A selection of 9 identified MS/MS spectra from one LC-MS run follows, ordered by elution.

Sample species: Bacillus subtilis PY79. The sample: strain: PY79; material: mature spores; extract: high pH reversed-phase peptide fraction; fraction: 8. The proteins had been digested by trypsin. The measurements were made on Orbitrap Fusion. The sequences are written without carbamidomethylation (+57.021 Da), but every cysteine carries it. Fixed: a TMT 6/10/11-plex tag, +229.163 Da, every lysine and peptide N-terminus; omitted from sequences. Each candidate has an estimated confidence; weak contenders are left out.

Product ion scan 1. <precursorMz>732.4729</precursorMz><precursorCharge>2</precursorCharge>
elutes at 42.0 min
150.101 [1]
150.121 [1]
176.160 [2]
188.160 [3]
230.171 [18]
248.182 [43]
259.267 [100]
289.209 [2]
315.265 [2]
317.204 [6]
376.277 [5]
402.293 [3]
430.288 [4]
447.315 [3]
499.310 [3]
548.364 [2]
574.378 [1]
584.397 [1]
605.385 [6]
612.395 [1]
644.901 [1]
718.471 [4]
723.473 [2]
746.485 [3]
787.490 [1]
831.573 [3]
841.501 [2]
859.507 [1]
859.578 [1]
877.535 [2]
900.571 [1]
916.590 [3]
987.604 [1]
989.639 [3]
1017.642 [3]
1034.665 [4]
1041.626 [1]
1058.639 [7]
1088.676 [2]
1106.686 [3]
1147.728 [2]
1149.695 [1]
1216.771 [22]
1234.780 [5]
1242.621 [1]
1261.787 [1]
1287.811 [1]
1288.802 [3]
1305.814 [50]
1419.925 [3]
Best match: KESLTAK
Certainty: 90%
Chemical formula: C57[13C]12H121N12[15N]3O18 | Residues whose order the peaks leave open: K1-L4
Ion assignments: cleaved tag 230.17 | y(1) 376.28 | y(2)-17 430.29 | y(2) 447.32 | y(3) 548.36 | p-18(2+) 723.47 | y(6)-18 859.51 | b(4) 916.59 | a(5) 989.64 | b(5) 1017.64 | b(6) 1088.68

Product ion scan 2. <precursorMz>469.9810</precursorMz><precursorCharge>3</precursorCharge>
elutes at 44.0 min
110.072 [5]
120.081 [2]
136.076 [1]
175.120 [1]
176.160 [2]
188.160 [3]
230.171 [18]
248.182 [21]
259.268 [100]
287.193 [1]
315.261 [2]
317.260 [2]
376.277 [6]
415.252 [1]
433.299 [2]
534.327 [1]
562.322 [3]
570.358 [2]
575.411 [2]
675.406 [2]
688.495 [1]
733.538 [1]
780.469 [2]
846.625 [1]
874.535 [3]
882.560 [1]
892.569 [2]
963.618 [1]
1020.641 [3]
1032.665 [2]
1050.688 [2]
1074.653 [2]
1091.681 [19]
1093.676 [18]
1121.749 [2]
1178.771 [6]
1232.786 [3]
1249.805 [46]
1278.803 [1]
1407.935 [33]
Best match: GAGFLKK
Certainty: 90%
Chemical formula: C58[13C]12H117N12[15N]3O14 | Residues whose order the peaks leave open: A2-G3
Ion assignments: F immonium 120.08 | cleaved tag 230.17 | b(1) 287.19 | y(1) 376.28 | b(3) 415.25 | a(4) 534.33 | b(4) 562.32 | b(5) 675.41 | y(2) 733.54 | y(3) 846.63 | b(6) 1032.67 | y(6) 1121.75 | p 1407.94

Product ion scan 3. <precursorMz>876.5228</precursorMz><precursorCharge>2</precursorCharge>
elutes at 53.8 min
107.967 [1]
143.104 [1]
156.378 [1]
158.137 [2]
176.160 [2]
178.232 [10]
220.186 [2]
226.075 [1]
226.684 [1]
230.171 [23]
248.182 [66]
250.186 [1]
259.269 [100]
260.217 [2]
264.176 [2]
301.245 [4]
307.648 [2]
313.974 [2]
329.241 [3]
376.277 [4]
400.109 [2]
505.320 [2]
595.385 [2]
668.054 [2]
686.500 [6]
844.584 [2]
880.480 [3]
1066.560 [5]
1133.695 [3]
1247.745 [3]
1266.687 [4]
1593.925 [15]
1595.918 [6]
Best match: VKWFNNEK
Certainty: 90%
Chemical formula: C74[13C]12H133N16[15N]3O19 | Residues whose order the peaks leave open: F4-N5
Ion assignments: cleaved tag 230.17 | a(1) 301.25 | b(1) 329.24 | y(1) 376.28 | y(2) 505.32 | b(2) 686.50 | a(3) 844.58 | y(5) 880.48 | y(6) 1066.56 | b(5) 1133.70 | b(6) 1247.75

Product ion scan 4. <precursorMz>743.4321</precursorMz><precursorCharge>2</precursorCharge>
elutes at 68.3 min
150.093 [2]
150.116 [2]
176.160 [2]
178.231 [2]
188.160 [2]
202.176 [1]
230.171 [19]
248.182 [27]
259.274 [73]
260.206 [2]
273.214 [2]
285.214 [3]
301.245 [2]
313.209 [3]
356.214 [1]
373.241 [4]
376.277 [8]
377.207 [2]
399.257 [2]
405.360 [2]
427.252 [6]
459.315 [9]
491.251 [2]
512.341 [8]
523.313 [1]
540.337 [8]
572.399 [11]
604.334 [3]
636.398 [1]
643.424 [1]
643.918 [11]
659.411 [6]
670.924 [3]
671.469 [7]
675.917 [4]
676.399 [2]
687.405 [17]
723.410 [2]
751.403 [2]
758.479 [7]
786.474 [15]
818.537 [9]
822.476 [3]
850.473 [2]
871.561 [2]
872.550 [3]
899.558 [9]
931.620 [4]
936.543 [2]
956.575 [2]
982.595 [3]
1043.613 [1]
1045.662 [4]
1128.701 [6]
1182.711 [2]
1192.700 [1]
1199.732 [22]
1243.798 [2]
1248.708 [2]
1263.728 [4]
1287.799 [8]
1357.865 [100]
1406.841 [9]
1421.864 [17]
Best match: M(ox)NLFVLM(ox)K
Certainty: 90%
Chemical formula: C62[13C]8H118N12[15N]2O16S2 | Residues whose order the peaks leave open: none
Ion assignments: cleaved tag 230.17 | y(1) 376.28 | b(1) 377.21 | b(2)-64 427.25 | y(2)-64 459.32 | b(2) 491.25 | y(2) 523.31 | b(3)-64 540.34 | y(3)-64 572.40 | b(3) 604.33 | y(3) 636.40 | y(4)-64 671.47 | b(4)-64 687.41 | a(4) 723.41 | b(4) 751.40 | b(5)-64 786.47 | y(5)-64 818.54 | a(5) 822.48 | b(5) 850.47 | b(6)-64 899.56 | y(6)-64 931.62 | y(7)-64 1045.66

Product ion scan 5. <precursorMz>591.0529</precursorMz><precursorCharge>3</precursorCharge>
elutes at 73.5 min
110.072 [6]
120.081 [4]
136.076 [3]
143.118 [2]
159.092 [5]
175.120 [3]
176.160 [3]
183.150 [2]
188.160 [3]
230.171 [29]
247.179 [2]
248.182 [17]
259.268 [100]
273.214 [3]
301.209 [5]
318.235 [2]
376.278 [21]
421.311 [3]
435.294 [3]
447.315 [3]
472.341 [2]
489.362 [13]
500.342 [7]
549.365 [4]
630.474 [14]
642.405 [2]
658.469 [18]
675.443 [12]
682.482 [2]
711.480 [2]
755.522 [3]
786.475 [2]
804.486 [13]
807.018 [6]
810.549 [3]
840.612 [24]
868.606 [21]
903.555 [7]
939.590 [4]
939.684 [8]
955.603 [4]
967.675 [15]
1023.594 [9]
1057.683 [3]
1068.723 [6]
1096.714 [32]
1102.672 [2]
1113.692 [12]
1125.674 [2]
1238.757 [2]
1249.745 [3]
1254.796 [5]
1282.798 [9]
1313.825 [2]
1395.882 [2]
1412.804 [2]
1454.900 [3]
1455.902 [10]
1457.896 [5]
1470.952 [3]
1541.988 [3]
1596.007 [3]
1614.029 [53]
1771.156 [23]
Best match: AKPIVEWLK
Certainty: 99%
Chemical formula: C77[13C]12H146N15[15N]3O18 | Residues whose order the peaks leave open: none
Ion assignments: W immonium 159.09 | cleaved tag 230.17 | a(1) 273.21 | b(1) 301.21 | y(1) 376.28 | y(2) 489.36 | a(2) 630.47 | b(2) 658.47 | y(3) 675.44 | b(3) 755.52 | y(4)-18 786.48 | y(4) 804.49 | a(4) 840.61 | b(4) 868.61 | y(5) 903.56 | a(5) 939.68 | b(5) 967.68 | a(6) 1068.72 | b(6) 1096.71 | y(7) 1113.69 | a(7) 1254.80 | b(7) 1282.80 | b(8) 1395.88 | y(8) 1470.95 | p 1771.16

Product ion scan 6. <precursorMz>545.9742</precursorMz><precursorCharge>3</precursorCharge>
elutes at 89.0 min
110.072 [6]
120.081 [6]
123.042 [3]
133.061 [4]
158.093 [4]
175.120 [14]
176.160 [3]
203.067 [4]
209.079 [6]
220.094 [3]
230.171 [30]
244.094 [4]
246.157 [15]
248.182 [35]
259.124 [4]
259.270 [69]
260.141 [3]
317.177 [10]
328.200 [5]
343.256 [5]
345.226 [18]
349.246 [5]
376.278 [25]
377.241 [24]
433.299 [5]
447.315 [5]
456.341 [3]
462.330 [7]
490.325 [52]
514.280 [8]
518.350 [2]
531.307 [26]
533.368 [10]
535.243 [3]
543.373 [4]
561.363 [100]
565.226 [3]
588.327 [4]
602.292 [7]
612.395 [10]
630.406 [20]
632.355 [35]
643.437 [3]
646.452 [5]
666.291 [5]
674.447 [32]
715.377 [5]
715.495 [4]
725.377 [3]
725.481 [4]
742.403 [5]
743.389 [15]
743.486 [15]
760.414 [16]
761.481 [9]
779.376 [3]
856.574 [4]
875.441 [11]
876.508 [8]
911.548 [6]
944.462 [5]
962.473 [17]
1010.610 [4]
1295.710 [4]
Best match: FLALSDQTWGLR
Certainty: 99%
Chemical formula: C73[13C]4H119N18[15N]O20 | Residues whose order the peaks leave open: G10-L11
Ion assignments: F immonium 120.08 | y(1)-17 158.09 | y(1) 175.12 | int(SD) 203.07 | cleaved tag 230.17 | int(DQ) 244.09 | y(3)-17 328.20 | y(3) 345.23 | a(1) 349.25 | b(1) 377.24 | a(2) 462.33 | b(2) 490.33 | y(4)-17 514.28 | y(4) 531.31 | a(3) 533.37 | b(3) 561.36 | y(5) 632.36 | a(4) 646.45 | b(4) 674.45 | y(6)-18 742.40 | y(6)-17 743.39 | y(6) 760.41 | b(5) 761.48 | y(7) 875.44 | b(6) 876.51 | y(8)-18 944.46 | y(8) 962.47

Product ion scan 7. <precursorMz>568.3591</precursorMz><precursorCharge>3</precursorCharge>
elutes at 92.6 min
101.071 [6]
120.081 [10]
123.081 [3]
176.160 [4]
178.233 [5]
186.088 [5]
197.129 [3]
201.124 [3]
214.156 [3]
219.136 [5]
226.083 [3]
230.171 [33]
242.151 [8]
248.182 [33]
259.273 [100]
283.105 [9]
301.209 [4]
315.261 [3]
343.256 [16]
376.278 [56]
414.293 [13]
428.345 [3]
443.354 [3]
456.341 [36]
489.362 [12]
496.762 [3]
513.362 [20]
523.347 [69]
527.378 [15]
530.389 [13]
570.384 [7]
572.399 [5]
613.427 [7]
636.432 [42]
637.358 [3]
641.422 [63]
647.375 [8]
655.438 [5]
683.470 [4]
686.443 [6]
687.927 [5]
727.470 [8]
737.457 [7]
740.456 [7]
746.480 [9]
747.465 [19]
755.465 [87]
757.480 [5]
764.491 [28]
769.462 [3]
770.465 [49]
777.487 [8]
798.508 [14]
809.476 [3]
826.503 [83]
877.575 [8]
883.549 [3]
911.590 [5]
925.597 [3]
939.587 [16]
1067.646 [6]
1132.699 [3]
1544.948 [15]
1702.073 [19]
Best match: LIGQNALQLFK
Certainty: 99%
Chemical formula: C74[13C]8H137N17[15N]2O19 | Residues whose order the peaks leave open: none
Ion assignments: Q immonium 101.07 | F immonium 120.08 | int(GQ) 186.09 | int(LQ-28) 214.16 | cleaved tag 230.17 | int(LQ) 242.15 | a(1) 315.26 | b(1) 343.26 | y(1) 376.28 | a(2) 428.35 | b(2) 456.34 | b(3) 513.36 | y(2) 523.35 | a(4) 613.43 | y(3) 636.43 | b(4) 641.42 | a(5) 727.47 | b(5)-18 737.46 | y(4)-18 746.48 | y(4)-17 747.47 | b(5) 755.47 | y(4) 764.49 | a(6) 798.51 | b(6)-17 809.48 | b(6) 826.50 | y(5) 877.58 | a(7) 911.59 | b(7) 939.59 | b(8) 1067.65

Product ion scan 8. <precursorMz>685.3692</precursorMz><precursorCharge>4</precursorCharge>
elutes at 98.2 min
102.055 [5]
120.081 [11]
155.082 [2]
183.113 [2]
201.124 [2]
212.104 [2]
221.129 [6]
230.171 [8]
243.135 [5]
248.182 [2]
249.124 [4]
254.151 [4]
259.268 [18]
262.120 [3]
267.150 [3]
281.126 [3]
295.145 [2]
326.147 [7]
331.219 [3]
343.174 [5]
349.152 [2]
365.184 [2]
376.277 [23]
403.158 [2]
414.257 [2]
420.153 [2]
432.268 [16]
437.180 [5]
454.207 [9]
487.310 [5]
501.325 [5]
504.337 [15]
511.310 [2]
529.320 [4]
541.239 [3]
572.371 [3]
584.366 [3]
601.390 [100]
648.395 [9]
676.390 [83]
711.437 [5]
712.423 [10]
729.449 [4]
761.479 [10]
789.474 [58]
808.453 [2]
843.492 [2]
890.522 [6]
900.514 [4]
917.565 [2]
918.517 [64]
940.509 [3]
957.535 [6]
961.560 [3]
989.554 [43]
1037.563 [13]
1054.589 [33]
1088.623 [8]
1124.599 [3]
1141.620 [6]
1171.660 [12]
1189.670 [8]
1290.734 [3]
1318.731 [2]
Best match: TTPFIEAVTFFNSPGGNQPQK
Certainty: 99%
Chemical formula: C120[13C]8H194N28[15N]2O36 | Residues whose order the peaks leave open: F10-N12
Ion assignments: E immonium 102.06 | F immonium 120.08 | int(PG) 155.08 | int(VT-18) 183.11 | int(VT) 201.12 | int(PGG) 212.10 | int(TF-28) 221.13 | cleaved tag 230.17 | int(IE) 243.14 | int(TF) 249.12 | int(FN) 262.12 | int(FF-28) 267.15 | int(FF) 295.15 | int(PGGN) 326.15 | b(1) 331.22 | int(FNS) 349.15 | y(1) 376.28 | b(2)-18 414.26 | b(2) 432.27 | int(PGGNQ) 454.21 | y(2)-17 487.31 | a(3) 501.33 | y(2) 504.34 | b(3)-18 511.31 | b(3) 529.32 | y(3)-17 584.37 | y(3) 601.39 | a(4) 648.40 | b(4) 676.39 | y(4)-18 711.44 | y(4)-17 712.42 | y(4) 729.45 | a(5) 761.48 | b(5) 789.47 | y(5) 843.49 | a(6) 890.52 | y(6) 900.51 | b(6) 918.52 | y(7)-17 940.51 | y(7) 957.54 | a(7) 961.56 | b(7) 989.55 | y(8)-17 1037.56 | y(8) 1054.59 | b(8) 1088.62 | y(9)-17 1124.60 | y(9) 1141.62 | b(9)-18 1171.66 | b(9) 1189.67 | b(10)-18 1318.73

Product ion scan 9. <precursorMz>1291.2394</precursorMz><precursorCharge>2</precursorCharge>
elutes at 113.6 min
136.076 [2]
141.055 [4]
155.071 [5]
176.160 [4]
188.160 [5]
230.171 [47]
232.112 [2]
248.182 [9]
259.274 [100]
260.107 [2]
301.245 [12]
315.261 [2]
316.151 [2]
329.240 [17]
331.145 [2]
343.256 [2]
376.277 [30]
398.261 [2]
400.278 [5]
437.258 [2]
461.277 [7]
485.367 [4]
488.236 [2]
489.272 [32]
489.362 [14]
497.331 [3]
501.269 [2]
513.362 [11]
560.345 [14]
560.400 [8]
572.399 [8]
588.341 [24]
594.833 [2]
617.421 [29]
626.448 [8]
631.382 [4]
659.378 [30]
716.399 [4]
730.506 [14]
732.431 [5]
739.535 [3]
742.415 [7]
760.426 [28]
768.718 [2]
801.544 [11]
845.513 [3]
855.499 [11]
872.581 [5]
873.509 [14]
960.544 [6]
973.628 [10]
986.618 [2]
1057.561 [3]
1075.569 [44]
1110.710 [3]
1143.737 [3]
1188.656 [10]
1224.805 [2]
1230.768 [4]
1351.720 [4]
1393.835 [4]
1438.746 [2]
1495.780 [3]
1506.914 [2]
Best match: VCVATLSDIYSGITAAIGALK
Certainty: 99%
Chemical formula: C110[13C]8H199N25[15N]2O34S | Residues whose order the peaks leave open: none
Ion assignments: Y immonium 136.08 | cleaved tag 230.17 | int(CV-28) 232.11 | int(CV) 260.11 | a(1) 301.25 | int(LSD) 316.15 | b(1) 329.24 | int(CVA) 331.15 | y(1) 376.28 | a(2) 461.28 | b(2) 489.27 | y(2) 489.36 | a(3) 560.35 | y(3) 560.40 | b(3) 588.34 | y(4) 617.42 | a(4) 631.38 | b(4) 659.38 | y(5) 730.51 | a(5) 732.43 | b(5)-18 742.42 | b(5) 760.43 | y(6) 801.54 | a(6) 845.51 | b(6)-18 855.50 | y(7) 872.58 | b(6) 873.51 | b(7) 960.54 | y(8) 973.63 | b(8)-18 1057.56 | b(8) 1075.57 | y(10) 1143.74 | b(9) 1188.66 | y(11) 1230.77 | b(10) 1351.72 | y(12) 1393.84 | b(11) 1438.75 | b(12) 1495.78 | y(13) 1506.91